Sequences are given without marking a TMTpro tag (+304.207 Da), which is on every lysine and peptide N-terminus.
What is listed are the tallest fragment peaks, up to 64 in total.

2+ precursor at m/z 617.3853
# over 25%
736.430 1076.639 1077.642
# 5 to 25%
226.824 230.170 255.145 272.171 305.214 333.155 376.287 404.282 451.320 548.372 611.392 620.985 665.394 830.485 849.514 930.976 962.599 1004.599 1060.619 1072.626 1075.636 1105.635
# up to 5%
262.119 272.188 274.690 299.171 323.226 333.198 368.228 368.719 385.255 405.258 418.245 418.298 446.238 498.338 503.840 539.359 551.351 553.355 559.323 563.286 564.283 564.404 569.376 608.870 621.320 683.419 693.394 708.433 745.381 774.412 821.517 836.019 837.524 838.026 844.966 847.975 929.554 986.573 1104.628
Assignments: 272.171: y2, 385.255: y3, 498.338: y4, 569.376: y5, 683.419: y6, 830.485: y7, 404.282: b1, 551.351: b2, 665.394: b3, 736.430: b4, 849.514: b5, 962.599: b6, 255.145: y2-NH3, 368.228: y3-NH3, 376.287: a1, 708.433: a4, 821.517: a5, 608.870: precursor-NH3^2+, 299.171: internal NAI, 333.155: internal FNA, 446.238: internal FNAI, 305.214: intact tag
Potential peptides: {"VFNAIIPR": "99%"}
PTMs: only the fixed ones
Error: -0.4 ppm
Matched intensity: 37%
Cleavages seen: 6 of 7
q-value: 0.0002
Measured neutral mass: 1232.756 Da
Stretches of unproven order: P7-R8

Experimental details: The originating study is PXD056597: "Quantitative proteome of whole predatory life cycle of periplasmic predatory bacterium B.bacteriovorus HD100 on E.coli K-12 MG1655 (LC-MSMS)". Source species: Bdellovibrio bacteriovorus HD100. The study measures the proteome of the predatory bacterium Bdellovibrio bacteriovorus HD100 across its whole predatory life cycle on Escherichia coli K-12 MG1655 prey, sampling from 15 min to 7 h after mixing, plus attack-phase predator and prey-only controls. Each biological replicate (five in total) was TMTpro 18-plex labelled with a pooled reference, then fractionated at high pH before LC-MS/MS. Experimental condition: strain: HD100 and K-12 MG1655; material: cell pellet; genotype: wild type; medium: Ca/HEPES buffer. For digestion, trypsin was used. Instrument: Orbitrap Fusion Lumos.